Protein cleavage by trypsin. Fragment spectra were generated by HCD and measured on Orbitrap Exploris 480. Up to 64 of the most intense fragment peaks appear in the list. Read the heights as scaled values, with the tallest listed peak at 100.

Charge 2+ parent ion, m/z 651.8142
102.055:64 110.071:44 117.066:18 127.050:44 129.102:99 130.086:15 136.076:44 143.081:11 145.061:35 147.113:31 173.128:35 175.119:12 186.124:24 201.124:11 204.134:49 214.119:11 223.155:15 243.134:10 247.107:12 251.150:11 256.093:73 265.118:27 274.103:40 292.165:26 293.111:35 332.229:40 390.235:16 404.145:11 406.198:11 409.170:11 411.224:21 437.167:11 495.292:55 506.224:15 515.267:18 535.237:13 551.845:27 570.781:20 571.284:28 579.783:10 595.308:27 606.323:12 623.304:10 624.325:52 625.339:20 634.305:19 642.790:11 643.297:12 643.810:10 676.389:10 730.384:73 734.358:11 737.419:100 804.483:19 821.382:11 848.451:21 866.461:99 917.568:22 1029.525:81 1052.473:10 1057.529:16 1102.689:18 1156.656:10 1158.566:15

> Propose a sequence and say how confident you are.
GSEYELEYKGK
Reliability: very strong

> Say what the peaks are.
102.055 -> Imm-E, 117.066 -> a2, 127.050 -> b2-18, 129.102 -> y1-18, 130.086 -> y1-17, 136.076 -> Imm-Y, 145.061 -> b2, 147.113 -> y1, 186.124 -> y2-18, 204.134 -> y2, 243.134 -> internal EL, 256.093 -> b3-18, 265.118 -> internal EY-28, 274.103 -> b3, 292.165 -> internal YK, 293.111 -> internal EY, 332.229 -> y3, 406.198 -> internal YEL, 409.170 -> a4, 437.167 -> b4, 495.292 -> y4, 515.267 -> y8^2, 535.237 -> internal EYEL, 570.781 -> y9-18^2, 571.284 -> y9-18^2 M+1, 579.783 -> y9^2, 606.323 -> y5-18, 623.304 -> y10^2, 643.297 -> prec-17^2, 737.419 -> y6, 848.451 -> y7-18, 866.461 -> y7, 1029.525 -> y8, 1158.566 -> y9
Probably mixed in: SIGKLKVTSLEK, charge 2, m/z 651.90; its peaks: 201.124 -> b2, 676.389 -> y6, 804.483 -> y7, 917.568 -> y8, 1102.689 -> y10